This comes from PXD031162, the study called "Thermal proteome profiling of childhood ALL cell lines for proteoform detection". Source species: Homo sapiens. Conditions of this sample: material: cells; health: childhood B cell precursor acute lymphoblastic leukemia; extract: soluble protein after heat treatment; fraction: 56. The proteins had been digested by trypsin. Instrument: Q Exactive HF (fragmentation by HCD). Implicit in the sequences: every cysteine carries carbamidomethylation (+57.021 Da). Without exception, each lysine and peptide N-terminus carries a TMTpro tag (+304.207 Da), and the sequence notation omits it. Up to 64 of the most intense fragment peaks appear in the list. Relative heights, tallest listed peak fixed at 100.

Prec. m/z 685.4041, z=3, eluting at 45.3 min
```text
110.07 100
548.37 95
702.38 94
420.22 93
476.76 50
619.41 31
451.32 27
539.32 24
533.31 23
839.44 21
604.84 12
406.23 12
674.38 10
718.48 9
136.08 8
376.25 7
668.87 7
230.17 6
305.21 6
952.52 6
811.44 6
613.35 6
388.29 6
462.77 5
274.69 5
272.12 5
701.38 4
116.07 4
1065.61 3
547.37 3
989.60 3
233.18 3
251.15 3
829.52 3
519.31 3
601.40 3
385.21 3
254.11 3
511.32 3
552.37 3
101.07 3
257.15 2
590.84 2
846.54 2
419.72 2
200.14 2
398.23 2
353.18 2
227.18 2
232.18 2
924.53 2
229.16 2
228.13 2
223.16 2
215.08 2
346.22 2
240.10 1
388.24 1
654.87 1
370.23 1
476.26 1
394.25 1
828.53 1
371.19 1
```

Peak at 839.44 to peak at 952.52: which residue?
Here the gap is 113.08, a match for leucine or isoleucine (L/I) with its residue mass of 113.08.

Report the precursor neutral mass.
The calculation (m/z − 1.00728) × 3 returns 2053.190 Da.

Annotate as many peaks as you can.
{"y1": 451.32, "y2": 548.37, "y2^2": 274.69, "y3": 619.41, "y4": 718.48, "y5": 846.54, "y6": 989.60, "b1": 376.25, "b2": 539.32, "b3": 702.38, "b4": 839.44, "b4^2": 420.22, "b5": 952.52, "b5^2": 476.76, "b6": 1065.61, "b6^2": 533.31, "b7^2": 604.84, "b8^2": 668.87, "y3-H2O": 601.40, "y5-NH3": 829.52, "a2": 511.32, "a3": 674.38, "a4": 811.44, "a5": 924.53, "int. QV-CO": 200.14, "int. HL-CO": 223.16, "int. LL": 227.18, "int. QV": 228.13, "int. LE(me)-CO": 229.16, "int. HL": 251.15, "int. E(me)Q-H2O": 254.11, "int. LE(me)": 257.15, "int. E(me)Q": 272.12, "int. E(me)QV-H2O": 353.18, "int. LLE(me)": 370.23, "int. E(me)QV": 371.19, "int. LE(me)Q": 385.21, "immonium Q": 101.07, "immonium H": 110.07, "immonium Y": 136.08, "whole tag": 305.21}

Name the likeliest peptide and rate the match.
AYYHLLE(me)QVAPK (90%)

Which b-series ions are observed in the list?
b1, b2, b3, b4, b5, b6, b7 and b8.

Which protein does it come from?
Plastin-2 (LCP1, P13796), residues 298 to 309.

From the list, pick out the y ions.
y1, y2, y3, y4, y5 and y6.

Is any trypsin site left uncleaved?
It has none.